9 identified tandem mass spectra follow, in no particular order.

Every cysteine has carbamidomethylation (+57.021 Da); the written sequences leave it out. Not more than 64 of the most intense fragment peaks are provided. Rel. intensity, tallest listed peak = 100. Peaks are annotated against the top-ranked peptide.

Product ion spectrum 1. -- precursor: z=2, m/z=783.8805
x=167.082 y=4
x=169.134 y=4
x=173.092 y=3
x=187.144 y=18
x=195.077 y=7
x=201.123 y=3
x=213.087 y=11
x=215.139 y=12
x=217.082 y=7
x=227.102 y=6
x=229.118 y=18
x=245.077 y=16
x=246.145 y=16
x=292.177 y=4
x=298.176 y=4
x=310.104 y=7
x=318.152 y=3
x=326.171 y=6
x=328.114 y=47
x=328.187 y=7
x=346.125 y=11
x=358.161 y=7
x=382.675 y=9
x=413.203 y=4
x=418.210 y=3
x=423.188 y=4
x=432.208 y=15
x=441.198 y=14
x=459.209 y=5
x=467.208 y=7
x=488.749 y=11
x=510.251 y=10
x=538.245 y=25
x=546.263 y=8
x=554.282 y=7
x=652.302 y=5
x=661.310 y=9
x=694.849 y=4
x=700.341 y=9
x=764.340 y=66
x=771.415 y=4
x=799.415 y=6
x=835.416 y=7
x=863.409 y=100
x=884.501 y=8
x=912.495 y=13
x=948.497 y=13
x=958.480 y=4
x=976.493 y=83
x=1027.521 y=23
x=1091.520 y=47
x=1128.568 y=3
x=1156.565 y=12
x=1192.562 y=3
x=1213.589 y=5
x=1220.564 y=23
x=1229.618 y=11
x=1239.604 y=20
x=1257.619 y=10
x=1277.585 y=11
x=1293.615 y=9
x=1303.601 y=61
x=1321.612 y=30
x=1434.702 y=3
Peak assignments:
187.14 internal-TI-CO
215.14 internal-TI
217.08 internal-DE-CO
227.10 internal-PE
229.12 y2-NH3
245.08 internal-DE
246.15 y2
292.18 a2
326.17 internal-PEV
328.11 internal-DET-H2O
328.19 internal-VLD
346.13 internal-DET
358.16 internal-LDE
382.68 b6++
432.21 b7++
459.21 y4-NH3
467.21 b3
488.75 b8++
510.25 a4
538.25 b4
546.26 b9++
554.28 internal-PEVLD
652.30 b11-H2O++
661.31 b11++
700.34 b6-CH4SO
764.34 b6
799.42 b7-CH4SO
835.42 a7
863.41 b7
912.50 b8-CH4SO
948.50 a8
958.48 b8-H2O
976.49 b8
1027.52 b9-CH4SO
1091.52 b9
1156.57 b10-CH4SO
1192.56 a10
1220.56 b10
1257.62 b11-CH4SO
1293.62 a11
1303.60 b11-H2O
1321.61 b11
1434.70 b12
Matches:
#1 RYM(+15.99)APEVLDETIN (confident)

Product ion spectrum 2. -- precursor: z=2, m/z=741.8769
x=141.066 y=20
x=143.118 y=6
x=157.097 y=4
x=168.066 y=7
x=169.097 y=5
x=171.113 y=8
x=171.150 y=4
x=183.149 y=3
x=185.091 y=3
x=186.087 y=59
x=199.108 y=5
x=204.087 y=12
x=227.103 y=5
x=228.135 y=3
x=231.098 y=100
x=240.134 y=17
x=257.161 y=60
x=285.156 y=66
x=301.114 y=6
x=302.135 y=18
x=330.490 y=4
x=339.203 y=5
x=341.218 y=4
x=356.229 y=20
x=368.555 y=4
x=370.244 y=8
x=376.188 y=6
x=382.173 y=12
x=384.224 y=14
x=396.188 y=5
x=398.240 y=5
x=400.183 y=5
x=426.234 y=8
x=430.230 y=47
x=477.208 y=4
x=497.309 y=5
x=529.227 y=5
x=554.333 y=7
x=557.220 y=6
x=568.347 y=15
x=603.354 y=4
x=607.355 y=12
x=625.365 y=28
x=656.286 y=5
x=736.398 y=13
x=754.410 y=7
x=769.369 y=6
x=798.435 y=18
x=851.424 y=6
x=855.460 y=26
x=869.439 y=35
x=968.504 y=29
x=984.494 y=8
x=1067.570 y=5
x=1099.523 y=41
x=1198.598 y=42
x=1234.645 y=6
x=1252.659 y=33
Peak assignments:
143.12 internal-AV-CO
169.10 internal-AP
171.11 internal-AV
186.09 b3
199.11 internal-PT
228.14 internal-GAV
231.10 y2
257.16 a4
285.16 b4
302.14 y3
356.23 a5
370.24 internal-GIKA
384.22 b5
430.23 y4
497.31 internal-PTGIK
568.35 internal-PTGIKA
798.44 y8
855.46 y9
984.49 y10
1099.52 y11
1198.60 y12
1234.65 b14-H2O
1252.66 b14
Matches:
#1 GGAVVDEGPTGIKAPD (confident)

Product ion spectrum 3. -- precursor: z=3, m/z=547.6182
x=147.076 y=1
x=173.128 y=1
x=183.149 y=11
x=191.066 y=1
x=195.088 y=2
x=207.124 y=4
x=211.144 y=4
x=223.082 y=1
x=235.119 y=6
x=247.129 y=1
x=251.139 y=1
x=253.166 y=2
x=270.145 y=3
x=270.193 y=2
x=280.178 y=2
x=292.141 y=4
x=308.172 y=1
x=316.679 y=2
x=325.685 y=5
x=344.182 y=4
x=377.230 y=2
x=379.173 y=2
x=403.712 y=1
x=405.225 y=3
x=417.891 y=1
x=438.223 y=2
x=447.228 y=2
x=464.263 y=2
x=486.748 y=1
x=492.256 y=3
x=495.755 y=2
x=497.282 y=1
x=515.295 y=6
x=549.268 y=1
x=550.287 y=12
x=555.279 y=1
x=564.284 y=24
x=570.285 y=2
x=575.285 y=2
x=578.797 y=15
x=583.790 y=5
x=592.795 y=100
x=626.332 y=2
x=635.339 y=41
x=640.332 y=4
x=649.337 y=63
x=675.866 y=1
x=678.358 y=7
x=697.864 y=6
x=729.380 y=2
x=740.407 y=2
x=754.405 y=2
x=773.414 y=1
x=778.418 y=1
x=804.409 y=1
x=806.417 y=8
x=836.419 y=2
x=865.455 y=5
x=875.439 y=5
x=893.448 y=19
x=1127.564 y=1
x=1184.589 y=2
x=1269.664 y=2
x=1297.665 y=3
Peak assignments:
183.15 internal-IP-CO
195.09 internal-HG
207.12 internal-PH-CO
211.14 internal-IP
235.12 internal-PH
247.13 y2
253.17 b2-NH3
270.19 b2
292.14 internal-PHG
308.17 internal-HGI
344.18 y3
379.17 internal-SPHG
403.71 b7++
405.23 internal-PHGI
438.22 b8-H2O++
447.23 b8++
486.75 b9-H2O++
495.76 b9++
497.28 b5-H2O
515.30 b5
555.28 b10-H2O++
564.28 b10++
583.79 b11-H2O++
592.80 b11++
640.33 b12-H2O++
649.34 b12++
678.36 b6
697.86 b13++
754.41 b14++
778.42 a7
806.42 b7
865.46 a8
875.44 b8-H2O
893.45 b8
1127.56 b10
1184.59 b11
1269.66 a12
1297.67 b12
Matches:
#1 IRGTSYQSPHGIPID (confident)

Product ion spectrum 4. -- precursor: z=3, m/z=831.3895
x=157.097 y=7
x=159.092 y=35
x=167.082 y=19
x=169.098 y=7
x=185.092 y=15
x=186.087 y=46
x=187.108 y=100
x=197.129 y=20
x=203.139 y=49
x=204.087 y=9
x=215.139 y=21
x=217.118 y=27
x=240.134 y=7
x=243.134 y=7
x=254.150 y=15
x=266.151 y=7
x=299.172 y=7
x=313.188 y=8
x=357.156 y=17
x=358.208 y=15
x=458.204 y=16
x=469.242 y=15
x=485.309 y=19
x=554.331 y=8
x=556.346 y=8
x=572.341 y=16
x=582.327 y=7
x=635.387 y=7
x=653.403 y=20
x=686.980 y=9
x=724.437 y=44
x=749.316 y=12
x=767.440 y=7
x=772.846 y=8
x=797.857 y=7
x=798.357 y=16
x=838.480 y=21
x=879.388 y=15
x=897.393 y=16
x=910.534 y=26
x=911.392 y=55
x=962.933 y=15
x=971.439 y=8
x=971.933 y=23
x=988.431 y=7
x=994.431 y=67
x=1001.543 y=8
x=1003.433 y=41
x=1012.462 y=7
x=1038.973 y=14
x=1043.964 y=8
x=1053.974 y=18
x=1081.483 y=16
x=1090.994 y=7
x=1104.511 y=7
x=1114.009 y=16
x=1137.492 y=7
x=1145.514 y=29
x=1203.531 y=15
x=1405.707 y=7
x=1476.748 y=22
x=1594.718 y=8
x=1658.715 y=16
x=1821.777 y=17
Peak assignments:
203.14 y2
215.14 a2
243.13 b2
299.17 internal-GQL
313.19 y3-H2O
469.24 internal-PSVGQ
582.33 internal-PSVGQL
911.39 b14++
994.43 b16-H2O++
1003.43 b16++
1043.96 b17-H2O++
1081.48 b18++
1145.51 b19++
1594.72 b13-CH4SO
1658.72 b13
1821.78 b14
Matches:
#1 LEDNM(+15.99)YKRSNEFDYPSVGQLA (fairly confident)

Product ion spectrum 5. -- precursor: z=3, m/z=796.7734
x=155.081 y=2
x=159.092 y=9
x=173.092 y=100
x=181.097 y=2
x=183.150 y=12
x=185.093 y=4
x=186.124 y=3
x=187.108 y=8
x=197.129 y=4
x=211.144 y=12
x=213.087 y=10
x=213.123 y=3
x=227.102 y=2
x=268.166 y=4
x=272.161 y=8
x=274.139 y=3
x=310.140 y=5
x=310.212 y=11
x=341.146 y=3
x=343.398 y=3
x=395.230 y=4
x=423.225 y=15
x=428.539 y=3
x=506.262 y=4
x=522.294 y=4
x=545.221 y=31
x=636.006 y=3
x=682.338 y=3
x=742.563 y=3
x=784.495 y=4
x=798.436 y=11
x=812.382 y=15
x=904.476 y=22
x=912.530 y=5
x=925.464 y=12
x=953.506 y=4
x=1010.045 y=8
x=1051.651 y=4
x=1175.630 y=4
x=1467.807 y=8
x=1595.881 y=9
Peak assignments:
155.08 y2-H2O
173.09 y2
183.15 internal-PI-CO
185.09 internal-DP-CO
186.12 internal-GK
197.13 internal-VP
211.14 internal-PI
213.09 internal-DP
268.17 internal-PAV
272.16 y3
310.14 internal-PDP
310.21 internal-PIV
341.15 internal-QPD
423.23 internal-PDPI
522.29 internal-PDPIV
545.22 b5
798.44 b15++
812.38 b8
904.48 b17++
925.46 b9
1467.81 b14
Matches:
#1 DEGKDPAVIKSLTIQPDPIVVPG (fairly confident)

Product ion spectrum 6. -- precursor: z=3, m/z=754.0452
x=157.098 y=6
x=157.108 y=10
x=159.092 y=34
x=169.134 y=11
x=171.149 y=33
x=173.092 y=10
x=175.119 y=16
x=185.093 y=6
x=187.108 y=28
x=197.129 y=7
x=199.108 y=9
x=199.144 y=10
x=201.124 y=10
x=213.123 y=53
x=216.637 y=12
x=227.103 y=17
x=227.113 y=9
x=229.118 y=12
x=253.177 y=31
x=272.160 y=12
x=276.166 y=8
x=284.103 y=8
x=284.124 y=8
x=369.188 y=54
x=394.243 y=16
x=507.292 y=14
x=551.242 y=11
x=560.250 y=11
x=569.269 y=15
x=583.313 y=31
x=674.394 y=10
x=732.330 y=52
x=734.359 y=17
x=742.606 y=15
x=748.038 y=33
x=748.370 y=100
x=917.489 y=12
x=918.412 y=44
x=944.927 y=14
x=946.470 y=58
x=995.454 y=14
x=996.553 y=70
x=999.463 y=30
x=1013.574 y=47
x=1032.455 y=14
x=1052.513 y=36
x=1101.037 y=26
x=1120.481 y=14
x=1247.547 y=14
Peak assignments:
157.11 y1-H2O
159.09 W immonium
175.12 y1
199.11 internal-PE-CO
216.64 y3++
227.10 internal-PE
276.17 y2
284.12 internal-PDA
369.19 b3
394.24 y6++
507.29 y8++
551.24 b9-H2O++
560.25 b9++
569.27 b5
674.39 y5
732.33 b6
748.04 p-H2O+++
748.37 p-NH3+++
918.41 b7
946.47 y15++
996.55 y8-NH3
1013.57 y8
1032.46 b8
1052.51 y17++
1247.55 b10
Matches:
#1 RPDAEYWNSQPEILERTR (confident)

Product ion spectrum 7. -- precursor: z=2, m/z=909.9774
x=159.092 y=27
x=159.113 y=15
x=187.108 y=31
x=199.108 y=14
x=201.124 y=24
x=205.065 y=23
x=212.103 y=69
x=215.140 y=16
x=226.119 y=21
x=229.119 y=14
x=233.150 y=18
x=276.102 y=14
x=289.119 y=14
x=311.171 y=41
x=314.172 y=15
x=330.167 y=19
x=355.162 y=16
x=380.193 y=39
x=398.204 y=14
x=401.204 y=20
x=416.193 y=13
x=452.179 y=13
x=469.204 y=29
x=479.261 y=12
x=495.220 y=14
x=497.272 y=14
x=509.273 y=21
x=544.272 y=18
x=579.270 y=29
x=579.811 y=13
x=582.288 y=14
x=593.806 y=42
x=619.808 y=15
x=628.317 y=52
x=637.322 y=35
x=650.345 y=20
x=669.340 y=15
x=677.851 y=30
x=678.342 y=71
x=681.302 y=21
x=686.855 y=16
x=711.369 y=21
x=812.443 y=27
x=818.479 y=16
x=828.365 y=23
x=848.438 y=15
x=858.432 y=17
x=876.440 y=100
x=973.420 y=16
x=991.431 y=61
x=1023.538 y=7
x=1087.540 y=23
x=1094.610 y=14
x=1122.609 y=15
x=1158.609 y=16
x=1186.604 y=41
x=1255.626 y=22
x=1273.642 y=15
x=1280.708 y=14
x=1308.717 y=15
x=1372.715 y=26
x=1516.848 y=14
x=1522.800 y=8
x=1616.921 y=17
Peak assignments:
159.11 internal-VS-CO
187.11 internal-VS
199.11 internal-PT
201.12 internal-DL-CO
205.07 b2
212.10 b3-CH4SO
215.14 y2-H2O
229.12 internal-DL
233.15 y2
276.10 b3
311.17 internal-PNV
314.17 internal-VVD
330.17 y3-H2O
398.20 internal-PNVS
401.20 internal-SVVD
497.27 internal-PNVSV
509.27 internal-PTPNV
544.27 b10++
579.27 b5
593.81 b11++
628.32 b12-H2O++
637.32 b12++
650.35 a6
677.85 b13-H2O++
678.34 b6
686.86 b13++
812.44 b8-CH4SO
858.43 b8-H2O
876.44 b8
1023.54 b10-CH4SO
1087.54 b10
1122.61 b11-CH4SO
1158.61 a11
1186.60 b11
1255.63 b12-H2O
1273.64 b12
1372.72 b13
1522.80 b15-CH4SO
Matches:
#1 GM(+15.99)AFRVPTPNVSVVDLT (confident)

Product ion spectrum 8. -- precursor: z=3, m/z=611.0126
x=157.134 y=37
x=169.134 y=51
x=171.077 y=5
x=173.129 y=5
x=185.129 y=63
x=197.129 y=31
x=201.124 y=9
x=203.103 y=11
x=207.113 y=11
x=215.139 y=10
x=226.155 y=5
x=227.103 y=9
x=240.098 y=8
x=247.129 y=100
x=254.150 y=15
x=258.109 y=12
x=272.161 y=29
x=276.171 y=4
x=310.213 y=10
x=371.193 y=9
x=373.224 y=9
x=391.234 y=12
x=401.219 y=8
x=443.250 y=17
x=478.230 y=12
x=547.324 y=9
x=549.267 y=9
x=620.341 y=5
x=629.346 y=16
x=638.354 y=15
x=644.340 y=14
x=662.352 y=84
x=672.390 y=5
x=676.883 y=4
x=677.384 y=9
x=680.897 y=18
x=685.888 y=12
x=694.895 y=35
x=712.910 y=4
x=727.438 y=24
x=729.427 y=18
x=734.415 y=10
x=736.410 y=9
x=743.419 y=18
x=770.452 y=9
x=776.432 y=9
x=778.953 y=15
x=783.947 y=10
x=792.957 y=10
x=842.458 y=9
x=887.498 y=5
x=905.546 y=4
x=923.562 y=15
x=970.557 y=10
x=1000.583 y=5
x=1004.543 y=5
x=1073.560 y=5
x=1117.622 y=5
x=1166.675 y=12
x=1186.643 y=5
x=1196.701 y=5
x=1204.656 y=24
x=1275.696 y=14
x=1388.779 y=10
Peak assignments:
157.13 a2
169.13 internal-PV-CO
173.13 internal-IS-CO
185.13 b2
197.13 internal-PV
201.12 internal-IS
226.16 internal-PK
247.13 y2
254.15 b3-H2O
272.16 b3
276.17 internal-FK
310.21 internal-LPV
401.22 b4-H2O
443.25 y4
478.23 internal-SFKD
547.32 b5
629.35 b12-H2O++
638.35 b12++
644.34 b6-H2O
662.35 b6
685.89 b13-H2O++
694.90 b13++
734.42 b14-H2O++
743.42 b14++
783.95 b15-H2O++
792.96 b15++
887.50 b8
1000.58 b9
1275.70 b12
1388.78 b13
Matches:
#1 IASFKDPKISTSLPVLD (confident)

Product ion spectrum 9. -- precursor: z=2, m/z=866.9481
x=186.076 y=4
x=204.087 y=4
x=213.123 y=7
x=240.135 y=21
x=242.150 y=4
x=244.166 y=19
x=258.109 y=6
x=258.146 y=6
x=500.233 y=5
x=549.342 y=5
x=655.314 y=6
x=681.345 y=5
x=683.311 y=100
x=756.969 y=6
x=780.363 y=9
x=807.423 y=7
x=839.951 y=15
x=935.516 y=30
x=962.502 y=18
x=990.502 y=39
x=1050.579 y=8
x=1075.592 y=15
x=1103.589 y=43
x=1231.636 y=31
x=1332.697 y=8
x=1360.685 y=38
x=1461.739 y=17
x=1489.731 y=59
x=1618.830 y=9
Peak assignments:
240.14 internal-EK-H2O
242.15 internal-IQ
244.17 y2
258.11 internal-QE
258.15 internal-EK
500.23 internal-IQEE
549.34 internal-PPIIQ
655.31 a6
683.31 b6
780.36 b7
935.52 y8-H2O
962.50 a9
990.50 b9
1050.58 y9
1075.59 a10
1103.59 b10
1231.64 b11
1332.70 a12
1360.69 b12
1461.74 a13
1489.73 b13
Matches:
#1 (-17.03)-QREATNPPIIQEEKP (confident)

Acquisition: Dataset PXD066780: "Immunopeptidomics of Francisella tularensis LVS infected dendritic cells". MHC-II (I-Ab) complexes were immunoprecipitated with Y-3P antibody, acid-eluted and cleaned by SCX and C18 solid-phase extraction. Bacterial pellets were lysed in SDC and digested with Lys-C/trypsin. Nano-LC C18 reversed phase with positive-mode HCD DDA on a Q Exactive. Was there a digestion step? No, the peptides were measured without protease treatment. The measurements were made on Q Exactive.